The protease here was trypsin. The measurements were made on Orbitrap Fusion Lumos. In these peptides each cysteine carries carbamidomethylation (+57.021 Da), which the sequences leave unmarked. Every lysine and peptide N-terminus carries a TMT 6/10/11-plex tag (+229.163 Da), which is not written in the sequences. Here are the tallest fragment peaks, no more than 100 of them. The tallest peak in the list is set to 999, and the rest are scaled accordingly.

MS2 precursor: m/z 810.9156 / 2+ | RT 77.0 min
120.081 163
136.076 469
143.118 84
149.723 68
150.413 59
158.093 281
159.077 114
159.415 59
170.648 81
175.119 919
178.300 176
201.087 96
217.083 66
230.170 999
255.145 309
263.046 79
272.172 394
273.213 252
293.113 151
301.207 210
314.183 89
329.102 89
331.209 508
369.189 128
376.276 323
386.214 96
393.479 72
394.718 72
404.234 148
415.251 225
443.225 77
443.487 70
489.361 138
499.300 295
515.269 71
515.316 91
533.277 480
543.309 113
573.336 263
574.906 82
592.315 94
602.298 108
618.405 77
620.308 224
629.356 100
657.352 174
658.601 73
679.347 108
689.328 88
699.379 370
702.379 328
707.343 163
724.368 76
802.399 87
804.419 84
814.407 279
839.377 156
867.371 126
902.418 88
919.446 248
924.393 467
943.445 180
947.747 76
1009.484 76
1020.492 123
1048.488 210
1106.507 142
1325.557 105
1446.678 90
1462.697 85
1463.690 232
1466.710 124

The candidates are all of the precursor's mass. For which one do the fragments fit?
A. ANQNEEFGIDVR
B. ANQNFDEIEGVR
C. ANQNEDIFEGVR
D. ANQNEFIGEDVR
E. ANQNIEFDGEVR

Candidate B, ANQNFDEIEGVR.

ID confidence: secure
Explained peaks: imm F = 120.081, y1-NH3 = 158.093, y1 = 175.119, tag ion = 230.170, a1 = 273.213, b1 = 301.207, y3-NH3 = 314.183, y3 = 331.209, b2 = 415.251, y4-NH3 = 443.225, a3 = 515.316, b3 = 543.309, y5 = 573.336, a4 = 629.356, b4 = 657.352, y6 = 702.379, prec-NH3++ = 802.399, b5 = 804.419, b6-NH3 = 902.418, b6 = 919.446, a7 = 1020.492, b7 = 1048.488